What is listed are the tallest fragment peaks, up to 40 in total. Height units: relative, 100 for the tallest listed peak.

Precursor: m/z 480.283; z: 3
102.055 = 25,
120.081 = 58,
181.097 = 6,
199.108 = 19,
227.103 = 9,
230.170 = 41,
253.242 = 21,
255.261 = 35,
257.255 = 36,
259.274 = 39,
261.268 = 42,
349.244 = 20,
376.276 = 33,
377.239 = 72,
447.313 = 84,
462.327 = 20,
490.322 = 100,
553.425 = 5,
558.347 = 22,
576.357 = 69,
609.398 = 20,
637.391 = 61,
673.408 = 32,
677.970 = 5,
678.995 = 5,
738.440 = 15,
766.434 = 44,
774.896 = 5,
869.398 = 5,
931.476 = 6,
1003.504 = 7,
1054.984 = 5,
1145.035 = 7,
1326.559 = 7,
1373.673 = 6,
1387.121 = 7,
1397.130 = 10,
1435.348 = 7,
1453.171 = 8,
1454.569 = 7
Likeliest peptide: (+229.16)-FIFEPEAK(+229.16), probability 99%
Elemental formula: C64[13C]8H109N11[15N]2O17
Cleavages seen: 7 of 7
From protein: Uncharacterized protein (MGAL_10B061575, A0A8B6EA84)
Species: Mytilus galloprovincialis
Annotated peaks:
102.055 = 25 imm E,
120.081 = 58 imm F,
181.097 = 6 ?,
199.108 = 19 internal-EP-CO,
227.103 = 9 internal-EP,
230.170 = 41 tag ion,
253.242 = 21 ?,
255.261 = 35 ?,
257.255 = 36 ?,
259.274 = 39 ?,
261.268 = 42 ?,
349.244 = 20 a1,
376.276 = 33 y1,
377.239 = 72 b1,
447.313 = 84 y2,
462.327 = 20 a2,
490.322 = 100 b2,
553.425 = 5 ?,
558.347 = 22 y3-H2O,
576.357 = 69 y3,
609.398 = 20 a3,
637.391 = 61 b3,
673.408 = 32 y4,
677.970 = 5 ?,
678.995 = 5 ?,
738.440 = 15 a4,
766.434 = 44 b4,
774.896 = 5 ?,
869.398 = 5 ?,
931.476 = 6 ?,
1003.504 = 7 ?,
1054.984 = 5 ?,
1145.035 = 7 ?,
1326.559 = 7 ?,
1373.673 = 6 ?,
1387.121 = 7 ?,
1397.130 = 10 ?,
1435.348 = 7 ?,
1453.171 = 8 ?,
1454.569 = 7 ?

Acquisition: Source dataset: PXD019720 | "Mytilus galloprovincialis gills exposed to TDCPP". This one is from Mytilus galloprovincialis. Sample details: run type: fraction series; material: gills; mixed conditions: control, solvent control (acetone) and TDCPP 10 µg/L at 7 and 28 days; extract: high pH reversed-phase peptide fraction; fraction: fraction 5. The proteins had been digested by trypsin. The instrument in this experiment was LTQ Orbitrap Elite.